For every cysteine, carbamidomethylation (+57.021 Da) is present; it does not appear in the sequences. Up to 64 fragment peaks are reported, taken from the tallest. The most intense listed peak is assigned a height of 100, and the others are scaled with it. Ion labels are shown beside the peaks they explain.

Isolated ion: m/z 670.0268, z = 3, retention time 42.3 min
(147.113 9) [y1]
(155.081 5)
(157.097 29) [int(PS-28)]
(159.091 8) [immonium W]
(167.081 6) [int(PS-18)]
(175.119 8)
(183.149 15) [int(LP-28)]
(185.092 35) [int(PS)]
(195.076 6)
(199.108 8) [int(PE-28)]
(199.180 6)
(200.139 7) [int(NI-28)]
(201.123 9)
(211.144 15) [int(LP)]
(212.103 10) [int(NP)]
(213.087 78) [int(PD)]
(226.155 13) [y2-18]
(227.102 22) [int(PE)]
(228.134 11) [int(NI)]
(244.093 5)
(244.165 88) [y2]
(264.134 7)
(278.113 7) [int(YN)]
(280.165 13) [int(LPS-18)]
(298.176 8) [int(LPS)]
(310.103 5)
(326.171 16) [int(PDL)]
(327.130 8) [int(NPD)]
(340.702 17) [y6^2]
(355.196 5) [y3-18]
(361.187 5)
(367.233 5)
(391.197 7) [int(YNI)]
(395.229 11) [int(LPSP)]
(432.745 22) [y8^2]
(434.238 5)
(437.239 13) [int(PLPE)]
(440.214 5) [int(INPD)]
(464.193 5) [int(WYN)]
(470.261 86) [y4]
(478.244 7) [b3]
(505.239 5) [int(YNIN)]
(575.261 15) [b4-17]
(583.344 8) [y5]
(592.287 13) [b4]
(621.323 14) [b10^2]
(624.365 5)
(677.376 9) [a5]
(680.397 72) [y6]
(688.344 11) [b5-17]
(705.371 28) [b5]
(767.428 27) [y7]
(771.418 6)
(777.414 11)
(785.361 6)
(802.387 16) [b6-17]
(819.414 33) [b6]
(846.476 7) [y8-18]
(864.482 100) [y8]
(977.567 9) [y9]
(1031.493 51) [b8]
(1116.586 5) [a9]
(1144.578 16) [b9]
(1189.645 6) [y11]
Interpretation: KWYNINPDLPSPLPEPK
ID confidence: secure, 99%
Modified residues: none; Elemental formula: C95H142N22O26; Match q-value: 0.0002; Organism: Methanothermobacter thermautotrophicus; Measured neutral mass: 2007.059 Da; Order taken from the database: K1-Y3, P7-D8, P14-E15

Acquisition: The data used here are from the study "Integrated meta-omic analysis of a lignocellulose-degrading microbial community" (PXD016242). Experimental condition: organism: SEM1b microbial consortium (Ruminiclostridium thermocellum, Coprothermobacter proteolyticus, Methanothermobacter thermautotrophicus and others); material: cells from culture; medium: spruce cellulose medium; time: 23 h. The digesting enzyme was trypsin. For these measurements the instrument was Q Exactive and fragmentation was done by HCD.